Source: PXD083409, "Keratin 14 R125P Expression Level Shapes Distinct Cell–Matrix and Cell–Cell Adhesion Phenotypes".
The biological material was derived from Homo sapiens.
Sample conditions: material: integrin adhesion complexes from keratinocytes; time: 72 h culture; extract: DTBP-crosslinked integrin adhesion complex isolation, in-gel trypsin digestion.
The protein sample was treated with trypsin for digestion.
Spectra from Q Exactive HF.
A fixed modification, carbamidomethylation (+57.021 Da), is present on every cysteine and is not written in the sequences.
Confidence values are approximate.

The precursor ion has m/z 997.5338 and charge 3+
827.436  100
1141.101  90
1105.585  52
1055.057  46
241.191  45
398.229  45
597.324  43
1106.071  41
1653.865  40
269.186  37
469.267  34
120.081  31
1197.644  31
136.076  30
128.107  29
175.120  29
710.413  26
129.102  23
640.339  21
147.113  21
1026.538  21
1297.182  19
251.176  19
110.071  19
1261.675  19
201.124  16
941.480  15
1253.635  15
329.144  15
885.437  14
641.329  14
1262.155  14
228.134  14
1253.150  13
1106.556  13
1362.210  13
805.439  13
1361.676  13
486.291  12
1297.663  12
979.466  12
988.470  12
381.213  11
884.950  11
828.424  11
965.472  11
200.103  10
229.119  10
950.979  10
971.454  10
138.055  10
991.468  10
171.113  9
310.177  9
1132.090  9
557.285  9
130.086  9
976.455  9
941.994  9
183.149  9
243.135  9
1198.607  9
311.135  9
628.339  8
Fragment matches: 147.113 [y1], 310.177 [y2], 381.213 [y3], 805.439 [y7], 1653.865 [y14], 827.436 [y14^2], 884.950 [y15^2], 941.480 [y16^2], 1026.538 [y18^2], 1055.057 [y19^2], 1105.585 [y20^2], 1141.101 [y21^2], 1197.644 [y22^2], 1261.675 [y23^2], 1297.182 [y24^2], 269.186 [b2], 398.229 [b3], 469.267 [b4], 597.324 [b5], 710.413 [b6], 129.102 [y1-H2O], 130.086 [y1-NH3], 1132.090 [y21-H2O^2], 1253.150 [y23-NH3^2], 251.176 [b2-H2O], 128.107 [a1], 241.191 [a2], 171.113 [internal GI], 200.103 [internal AQ], 201.124 [internal ID-CO], 228.134 [internal GGI], 229.119 [internal ID], 243.135 [internal LE], 311.135 [internal EAQ-H2O], 329.144 [internal EAQ], 110.071 [imm(H)], 136.076 [imm(Y)]
Ranked matches:
1) [+42.0106]-LLEAQIATGGIIDPEESHRLPVEVAYK (very likely, 85%)
Chemical formula: C134H216N34O43 | Theoretical neutral mass: 2989.5761 Da | Precursor error: +1.2 ppm | Share of listed intensity explained: 72% | Cleavages seen: 15 of 26 | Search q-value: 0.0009 | Residues whose order the peaks leave open: L1-L2, G10-I11, P14-L20, P21-V24